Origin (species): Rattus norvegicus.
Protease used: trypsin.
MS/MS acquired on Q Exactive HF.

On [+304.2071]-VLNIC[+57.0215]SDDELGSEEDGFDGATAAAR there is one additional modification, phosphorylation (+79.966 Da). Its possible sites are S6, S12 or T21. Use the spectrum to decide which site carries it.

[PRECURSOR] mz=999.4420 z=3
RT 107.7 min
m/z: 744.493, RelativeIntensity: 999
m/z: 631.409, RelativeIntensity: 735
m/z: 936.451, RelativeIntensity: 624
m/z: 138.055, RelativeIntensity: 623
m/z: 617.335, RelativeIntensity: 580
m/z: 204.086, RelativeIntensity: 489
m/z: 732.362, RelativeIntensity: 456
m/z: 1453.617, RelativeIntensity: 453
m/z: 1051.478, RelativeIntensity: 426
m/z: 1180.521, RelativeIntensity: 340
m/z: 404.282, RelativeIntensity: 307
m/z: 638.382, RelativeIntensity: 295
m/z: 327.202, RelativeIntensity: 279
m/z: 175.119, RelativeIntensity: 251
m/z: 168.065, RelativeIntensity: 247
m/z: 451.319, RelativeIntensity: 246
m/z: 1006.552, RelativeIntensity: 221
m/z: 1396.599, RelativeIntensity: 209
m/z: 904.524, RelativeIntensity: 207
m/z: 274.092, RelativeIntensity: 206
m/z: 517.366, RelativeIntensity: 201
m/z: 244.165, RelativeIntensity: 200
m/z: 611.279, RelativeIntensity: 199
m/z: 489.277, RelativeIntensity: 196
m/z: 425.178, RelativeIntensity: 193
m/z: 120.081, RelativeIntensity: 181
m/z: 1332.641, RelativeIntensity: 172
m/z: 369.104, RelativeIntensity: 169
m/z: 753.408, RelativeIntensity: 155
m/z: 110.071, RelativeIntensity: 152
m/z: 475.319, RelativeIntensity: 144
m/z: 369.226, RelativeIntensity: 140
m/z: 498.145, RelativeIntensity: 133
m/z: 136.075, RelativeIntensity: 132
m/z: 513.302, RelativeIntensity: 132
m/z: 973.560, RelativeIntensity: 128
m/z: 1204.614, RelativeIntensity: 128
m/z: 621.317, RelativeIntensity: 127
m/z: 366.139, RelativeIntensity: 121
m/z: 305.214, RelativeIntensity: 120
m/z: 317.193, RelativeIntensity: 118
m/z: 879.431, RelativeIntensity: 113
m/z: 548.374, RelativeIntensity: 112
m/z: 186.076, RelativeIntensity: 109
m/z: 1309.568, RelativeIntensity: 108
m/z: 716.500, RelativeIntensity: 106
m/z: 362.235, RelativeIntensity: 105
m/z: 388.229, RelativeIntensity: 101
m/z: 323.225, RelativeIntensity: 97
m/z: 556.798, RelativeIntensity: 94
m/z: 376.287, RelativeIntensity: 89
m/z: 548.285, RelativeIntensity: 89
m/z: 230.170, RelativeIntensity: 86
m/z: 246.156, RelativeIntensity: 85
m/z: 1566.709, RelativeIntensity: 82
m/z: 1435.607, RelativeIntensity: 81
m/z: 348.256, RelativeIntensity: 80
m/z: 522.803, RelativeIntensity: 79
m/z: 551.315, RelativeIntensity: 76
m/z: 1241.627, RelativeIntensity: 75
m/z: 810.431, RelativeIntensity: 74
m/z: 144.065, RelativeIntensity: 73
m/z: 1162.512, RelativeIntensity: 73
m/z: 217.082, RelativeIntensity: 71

y14 at 1396.599, y15 at 1453.617 and y16 at 1566.709 will fit S6 but will not fit S12. Agreement with y7 at 617.335, y8 at 732.362 and y10 at 936.451 is found for S6 but not for T21. The peptide is [+304.2071]-VLNIC[+57.0215]S[+79.9663]DDELGSEEDGFDGATAAAR, with the modification on S6.

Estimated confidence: 0.99
Peak labels:
  175.119 y1
  246.156 y2
  317.193 y3
  388.229 y4
  489.277 y5
  617.335 y7
  732.362 y8
  879.431 y9
  936.451 y10
  1051.478 y11
  1180.521 y12
  1309.568 y13
  1396.599 y14
  1453.617 y15
  1566.709 y16
  404.282 b1
  517.366 b2
  631.409 b3
  744.493 b4
  904.524 b5
  1162.512 y12-H2O
  1435.607 y15-H2O
  1332.641 b9-H3PO4
  376.287 a1
  716.500 a4
  217.082 int. SE
  120.081 Imm-F
  305.214 whole tag